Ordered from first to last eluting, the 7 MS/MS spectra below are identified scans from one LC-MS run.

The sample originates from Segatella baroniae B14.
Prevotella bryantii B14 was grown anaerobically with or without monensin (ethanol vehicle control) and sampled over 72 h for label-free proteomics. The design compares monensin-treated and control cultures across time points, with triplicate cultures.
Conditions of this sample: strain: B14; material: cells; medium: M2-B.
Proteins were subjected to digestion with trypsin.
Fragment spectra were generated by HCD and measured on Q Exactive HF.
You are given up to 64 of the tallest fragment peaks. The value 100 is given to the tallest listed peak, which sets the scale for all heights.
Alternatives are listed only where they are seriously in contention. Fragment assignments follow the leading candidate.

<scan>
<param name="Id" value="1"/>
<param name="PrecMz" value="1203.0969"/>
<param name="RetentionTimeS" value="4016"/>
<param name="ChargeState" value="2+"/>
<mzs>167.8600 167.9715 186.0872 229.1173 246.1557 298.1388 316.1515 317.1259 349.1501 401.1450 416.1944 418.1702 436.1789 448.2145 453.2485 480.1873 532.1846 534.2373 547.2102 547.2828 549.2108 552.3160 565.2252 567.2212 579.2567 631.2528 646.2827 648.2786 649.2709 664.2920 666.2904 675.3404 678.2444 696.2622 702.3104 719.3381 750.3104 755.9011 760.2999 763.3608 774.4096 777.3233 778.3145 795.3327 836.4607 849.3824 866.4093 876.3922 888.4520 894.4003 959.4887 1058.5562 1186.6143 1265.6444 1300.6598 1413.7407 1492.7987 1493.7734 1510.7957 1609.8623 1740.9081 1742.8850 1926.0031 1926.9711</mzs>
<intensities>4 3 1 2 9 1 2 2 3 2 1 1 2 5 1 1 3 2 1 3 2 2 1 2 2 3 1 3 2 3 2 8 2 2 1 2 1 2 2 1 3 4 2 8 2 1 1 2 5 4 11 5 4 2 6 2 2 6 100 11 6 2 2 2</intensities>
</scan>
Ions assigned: 246.1557: y2 +AR, 448.2145: y4 +SD, 547.2828: y5 +V, 675.3404: y6 +Q, 774.4096: y7 +V, 888.4520: y8 +N, 959.4887: y9 +A, 1058.5562: y10 +V, 1186.6143: y11 +Q, 1300.6598: y12 +N, 1413.7407: y13 +L, 1510.7957: y14 +P, 755.9011: y14++, 1609.8623: y15 +V, 1740.9081: y16 +M, 229.1173: b2 +VE, 316.1515: b3 +S, 664.2920: b6 +YGQ, 795.3327: b7 +M, 894.4003: b8 +V, 1493.7734: y14-NH3, 298.1388: b3-H2O, 646.2827: b6-H2O, 777.3233: b7-H2O, 876.3922: b8-H2O, 866.4093: a8, 186.0872: int GQ, 317.1259: int GQM, 349.1501: int YGQ, 416.1944: int GQMV, 436.1789: int SYGQ, 453.2485: int PLNQ, 480.1873: int YGQM, 552.3160: int PLNQV
Proposed peptide: VESYGQMVPLNQVANVQVSDAR picked at isotope +1 (99%)

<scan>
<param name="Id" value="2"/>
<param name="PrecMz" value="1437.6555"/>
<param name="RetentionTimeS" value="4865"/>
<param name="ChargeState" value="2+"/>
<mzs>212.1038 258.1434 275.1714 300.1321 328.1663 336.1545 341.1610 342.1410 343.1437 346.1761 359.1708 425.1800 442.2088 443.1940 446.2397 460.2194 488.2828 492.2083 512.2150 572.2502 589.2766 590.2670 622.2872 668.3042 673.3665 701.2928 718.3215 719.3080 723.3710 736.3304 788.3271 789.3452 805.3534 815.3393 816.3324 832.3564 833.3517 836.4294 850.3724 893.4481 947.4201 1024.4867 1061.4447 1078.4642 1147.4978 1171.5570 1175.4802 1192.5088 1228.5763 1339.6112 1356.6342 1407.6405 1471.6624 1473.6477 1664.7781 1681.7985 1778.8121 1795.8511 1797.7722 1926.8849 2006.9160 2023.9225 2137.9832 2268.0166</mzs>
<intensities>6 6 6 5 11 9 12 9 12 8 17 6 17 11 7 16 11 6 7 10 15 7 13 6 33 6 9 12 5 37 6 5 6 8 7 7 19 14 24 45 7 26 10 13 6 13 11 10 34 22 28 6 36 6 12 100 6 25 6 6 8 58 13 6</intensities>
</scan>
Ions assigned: 275.1714: y2 +QK, 488.2828: y4 +NV, 673.3665: y6 +GQ, 836.4294: y7 +Y, 893.4481: y8 +G, 1024.4867: y9 +M, 1171.5570: y10 +F, 1228.5763: y11 +G, 1356.6342: y12 +Q, 1471.6624: y13 +D, 1681.7985: y15 +PI, 1795.8511: y16 +N, 1926.8849: y17 +M, 2023.9225: y18 +P, 2137.9832: y19 +N, 212.1038: b2 +NP, 359.1708: b3 +F, 460.2194: b4 +T, 736.3304: b6 +FE, 850.3724: b7 +N, 947.4201: b8 +P, 1078.4642: b9 +M, 1192.5088: b10 +N, 258.1434: y2-NH3, 1339.6112: y12-NH3, 1664.7781: y15-NH3, 1778.8121: y16-NH3, 2006.9160: y18-NH3, 341.1610: b3-H2O, 342.1410: b3-NH3, 442.2088: b4-H2O, 443.1940: b4-NH3, 589.2766: b5-H2O, 590.2670: b5-NH3, 718.3215: b6-H2O, 719.3080: b6-NH3, 832.3564: b7-H2O, 833.3517: b7-NH3, 1061.4447: b9-NH3, 1175.4802: b10-NH3, 300.1321: int GQN, 328.1663: int PFT-H2O, 343.1437: int NPM, 346.1761: int PFT, 492.2083: int TFEN, 622.2872: int PFTFE, 668.3042: int PMNPID
Proposed peptide: NPFTFENPMNPIDQGFMGYGQNVQK picked at isotope +1 (99%)

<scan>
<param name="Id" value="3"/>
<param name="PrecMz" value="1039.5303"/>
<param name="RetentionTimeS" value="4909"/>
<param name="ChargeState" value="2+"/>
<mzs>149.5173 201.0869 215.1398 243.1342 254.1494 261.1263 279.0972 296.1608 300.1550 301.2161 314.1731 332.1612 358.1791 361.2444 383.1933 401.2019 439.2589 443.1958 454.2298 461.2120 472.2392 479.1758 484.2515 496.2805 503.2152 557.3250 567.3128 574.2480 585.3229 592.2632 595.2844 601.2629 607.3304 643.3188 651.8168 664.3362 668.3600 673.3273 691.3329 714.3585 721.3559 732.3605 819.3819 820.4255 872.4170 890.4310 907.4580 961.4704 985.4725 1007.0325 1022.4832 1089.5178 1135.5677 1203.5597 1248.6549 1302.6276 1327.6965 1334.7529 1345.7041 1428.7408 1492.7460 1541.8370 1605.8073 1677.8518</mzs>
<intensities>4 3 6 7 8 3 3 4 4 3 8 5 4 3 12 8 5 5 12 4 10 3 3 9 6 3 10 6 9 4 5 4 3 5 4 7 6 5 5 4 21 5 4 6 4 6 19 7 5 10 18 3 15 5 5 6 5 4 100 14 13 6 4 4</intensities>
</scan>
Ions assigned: 361.2444: y3 +TIK, 664.3362: y6 +GMD, 721.3559: y7 +G, 820.4255: y8 +V, 907.4580: y9 +S, 1022.4832: y10 +D, 1135.5677: y11 +I, 1248.6549: y12 +I, 1345.7041: y13 +P, 1492.7460: y14 +M(ox), 1605.8073: y15 +L, 401.2019: b4, 472.2392: b5 +A, 585.3229: b6 +L, 732.3605: b7 +M(ox), 890.4310: y9-NH3, 1327.6965: y13-H2O, 1428.7408: y14-CH4SO, 254.1494: b3-H2O, 383.1933: b4-H2O, 454.2298: b5-H2O, 567.3128: b6-H2O, 668.3600: b7-CH4SO, 714.3585: b7-H2O, 1007.0325: p-CH4SO++, 201.0869: int EA, 215.1398: int TI, 243.1342: int IE, 261.1263: int LM(ox), 296.1608: int IEA-H2O, 314.1731: int IEA, 358.1791: int LM(ox)P, 439.2589: int PIID
Proposed peptide: ASIEALM(ox)PIIDSVGGMDTIK picked at isotope +1 (99%)

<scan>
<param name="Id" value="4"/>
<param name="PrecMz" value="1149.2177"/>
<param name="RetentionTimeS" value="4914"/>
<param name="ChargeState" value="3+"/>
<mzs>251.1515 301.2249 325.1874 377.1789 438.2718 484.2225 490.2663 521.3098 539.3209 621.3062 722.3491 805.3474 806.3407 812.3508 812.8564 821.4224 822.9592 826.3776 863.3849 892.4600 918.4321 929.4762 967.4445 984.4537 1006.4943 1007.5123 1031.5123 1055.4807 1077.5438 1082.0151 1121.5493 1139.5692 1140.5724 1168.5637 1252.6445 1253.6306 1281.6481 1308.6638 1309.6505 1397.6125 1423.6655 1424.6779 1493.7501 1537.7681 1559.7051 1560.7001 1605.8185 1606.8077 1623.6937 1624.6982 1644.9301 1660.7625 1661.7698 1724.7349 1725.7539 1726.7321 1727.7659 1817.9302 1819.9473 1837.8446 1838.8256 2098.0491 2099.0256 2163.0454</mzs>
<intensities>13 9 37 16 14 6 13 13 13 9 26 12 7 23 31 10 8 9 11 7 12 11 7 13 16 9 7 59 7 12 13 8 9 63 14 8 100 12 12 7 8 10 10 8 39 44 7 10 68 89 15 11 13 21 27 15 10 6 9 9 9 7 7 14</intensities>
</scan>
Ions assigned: 377.1789: y3 +SDR, 490.2663: y4 +L, 621.3062: y5 +M, 722.3491: y6 +T, 821.4224: y7 +V, 892.4600: y8 +A, 1006.4943: y9 +N, 1397.6125: y12 +EM(ox)D, 1623.6937: y14 +PE, 812.3508: y14++, 1724.7349: y15 +T, 1837.8446: y16 +L, 1082.0151: y19++ +PN(deam)L, 1309.6505: y24++, 251.1515: b2 +LH, 826.3776: b7, 984.4537: b9 +SA, 1055.4807: b10 +A, 1168.5637: b11 +I, 1281.6481: b12 +I, 1493.7501: b14 +PN(deam), 1606.8077: b15 +L, 1559.7051: y14-CH4SO, 1660.7625: y15-CH4SO, 967.4445: y17-NH3++, 1140.5724: a11, 812.8564: y14++ 13C, 1560.7001: y14-CH4SO 13C, 1624.6982: y14 13C, 1661.7698: y15-CH4SO 13C
Proposed peptide: LHPDYEASAAIIPN(deam)LLTPEEM(ox)DNAVTMLSDR picked at isotope +2 (90%)

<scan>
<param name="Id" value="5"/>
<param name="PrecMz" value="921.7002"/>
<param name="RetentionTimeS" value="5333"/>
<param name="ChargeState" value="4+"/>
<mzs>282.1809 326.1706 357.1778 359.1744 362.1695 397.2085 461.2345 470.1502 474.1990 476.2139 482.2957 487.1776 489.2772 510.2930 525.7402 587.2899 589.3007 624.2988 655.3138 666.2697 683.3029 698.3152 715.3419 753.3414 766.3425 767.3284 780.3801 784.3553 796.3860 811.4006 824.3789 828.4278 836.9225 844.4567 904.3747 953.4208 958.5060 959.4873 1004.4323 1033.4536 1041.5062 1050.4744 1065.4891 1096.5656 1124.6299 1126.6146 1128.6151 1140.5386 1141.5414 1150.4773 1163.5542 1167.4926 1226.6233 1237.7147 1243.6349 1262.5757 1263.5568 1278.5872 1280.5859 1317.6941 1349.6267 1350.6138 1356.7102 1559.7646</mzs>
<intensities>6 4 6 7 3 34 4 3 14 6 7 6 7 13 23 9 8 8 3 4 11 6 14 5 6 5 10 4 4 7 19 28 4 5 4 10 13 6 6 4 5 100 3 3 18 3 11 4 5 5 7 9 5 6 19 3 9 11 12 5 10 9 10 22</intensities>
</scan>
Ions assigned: 461.2345: y4, 624.2988: y5 +Y, 753.3414: y6 +E, 824.3789: y7 +A, 953.4208: y8 +E, 1050.4744: y9 +P, 525.7402: y9++, 1163.5542: y10 +L, 1278.5872: y11 +D, 1349.6267: y12 +A, 1559.7646: y14 +PL, 780.3801: y14++, 836.9225: y15++ +L, 359.1744: b3 +NML, 474.1990: b4 +D, 587.2899: b5 +I, 715.3419: b6 +Q, 828.4278: b7 +I, 1033.4536: y9-NH3, 698.3152: b6-NH3, 811.4006: b7-NH3, 282.1809: int PLA, 326.1706: int DLP, 357.1778: int DIQ, 397.2085: int PLAD, 510.2930: int PLADL
Proposed peptide: NMLDIQIP(ox)LDNNETYGYLPLADLPEAEYNAEK picked at isotope +1 (90%)

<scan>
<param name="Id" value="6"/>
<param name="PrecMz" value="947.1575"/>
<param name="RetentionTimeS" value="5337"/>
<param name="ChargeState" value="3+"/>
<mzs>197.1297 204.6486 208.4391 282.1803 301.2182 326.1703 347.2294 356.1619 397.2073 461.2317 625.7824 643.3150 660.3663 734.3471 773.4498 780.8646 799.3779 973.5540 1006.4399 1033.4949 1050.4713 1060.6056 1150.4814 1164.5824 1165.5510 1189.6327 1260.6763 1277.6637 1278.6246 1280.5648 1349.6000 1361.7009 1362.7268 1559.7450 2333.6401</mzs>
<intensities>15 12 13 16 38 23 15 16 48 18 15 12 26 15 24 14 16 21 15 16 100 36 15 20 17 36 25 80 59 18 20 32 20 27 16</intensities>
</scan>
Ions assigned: 347.2294: y3 +LSK, 660.3663: y6 +NAQ, 773.4498: y7 +L, 973.5540: y9 +SL, 1060.6056: y10 +S, 1189.6327: y11 +E, 1260.6763: y12 +A, 1361.7009: y13 +T, 356.1619: b3-H2O, 1006.4399: b10-H2O
Proposed peptide: ELMASAGSNYLQVITAESSLLNAQLSK picked at isotope +1 (90%)

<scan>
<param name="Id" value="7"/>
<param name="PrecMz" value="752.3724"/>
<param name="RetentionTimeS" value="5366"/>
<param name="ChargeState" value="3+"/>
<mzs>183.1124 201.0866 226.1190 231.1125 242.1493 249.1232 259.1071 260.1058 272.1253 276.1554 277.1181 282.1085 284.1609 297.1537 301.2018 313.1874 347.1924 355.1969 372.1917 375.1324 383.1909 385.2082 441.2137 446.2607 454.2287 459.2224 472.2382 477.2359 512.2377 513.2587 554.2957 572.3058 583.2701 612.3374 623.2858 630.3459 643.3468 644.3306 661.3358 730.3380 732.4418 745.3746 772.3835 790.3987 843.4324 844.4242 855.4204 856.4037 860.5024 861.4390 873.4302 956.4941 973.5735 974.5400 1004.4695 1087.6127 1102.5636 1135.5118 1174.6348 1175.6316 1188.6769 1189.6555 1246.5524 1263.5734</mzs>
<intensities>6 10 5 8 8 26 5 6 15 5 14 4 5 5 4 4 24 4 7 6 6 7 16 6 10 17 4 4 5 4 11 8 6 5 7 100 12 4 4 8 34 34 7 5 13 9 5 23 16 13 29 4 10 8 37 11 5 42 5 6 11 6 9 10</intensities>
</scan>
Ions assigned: 276.1554: y2 +EK, 347.1924: y3 +A, 446.2607: y4 +V, 630.3459: y6 +PS, 745.3746: y7 +D, 873.4302: y8 +Q, 1004.4695: y9 +M, 277.1181: b2 +EF, 477.2359: b4 +LS, 790.3987: b7 +IAE, 861.4390: b8 +A, 612.3374: y6-H2O, 855.4204: y8-H2O, 856.4037: y8-NH3, 259.1071: b2-H2O, 372.1917: b3-H2O, 459.2224: b4-H2O, 572.3058: b5-H2O, 643.3468: b6-H2O, 772.3835: b7-H2O, 843.4324: b8-H2O, 249.1232: a2, 201.0866: int AE, 242.1493: int LQ, 260.1058: int MQ, 272.1253: int AEA, 284.1609: int PSV, 313.1874: int ALQ, 355.1969: int PSVA, 375.1324: int MQD, 385.2082: int IAEA
Proposed peptide: EFLSIAEALQM(ox)MQDPSVAEK picked at isotope +2 (90%)